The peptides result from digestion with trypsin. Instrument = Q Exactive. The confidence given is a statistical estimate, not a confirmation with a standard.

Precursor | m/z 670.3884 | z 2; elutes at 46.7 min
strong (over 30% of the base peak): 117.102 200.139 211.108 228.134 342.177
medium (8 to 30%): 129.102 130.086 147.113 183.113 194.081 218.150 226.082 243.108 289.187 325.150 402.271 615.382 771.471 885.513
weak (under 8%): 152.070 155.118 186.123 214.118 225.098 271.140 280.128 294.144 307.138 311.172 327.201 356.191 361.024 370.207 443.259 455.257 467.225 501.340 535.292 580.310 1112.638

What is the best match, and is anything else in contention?
VQNINGVNVLAAK
Certainty: 0.99
Next best: n/a

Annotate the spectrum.
129.102 (y1-H2O) | 130.086 (y1-NH3) | 147.113 (y1) | 186.123 (VN-CO internal) | 200.139 (a2) | 211.108 (b2-NH3) | 214.118 (VN internal) | 218.150 (y2) | 228.134 (b2) | 243.108 (QN internal) | 271.140 (NGV internal) | 289.187 (y3) | 325.150 (b3-NH3) | 327.201 (NVL internal) | 342.177 (b3) | 356.191 (QNI internal) | 370.207 (GVNV internal) | 402.271 (y4) | 443.259 (y9^2) | 455.257 (b4) | 501.340 (y5) | 615.382 (y6) | 771.471 (y8) | 885.513 (y9) | 1112.638 (y11)

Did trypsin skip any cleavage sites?
It has none.

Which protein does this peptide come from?
Alanine--tRNA ligase (alaS, A0A0B6ATM3), residues 767 to 779.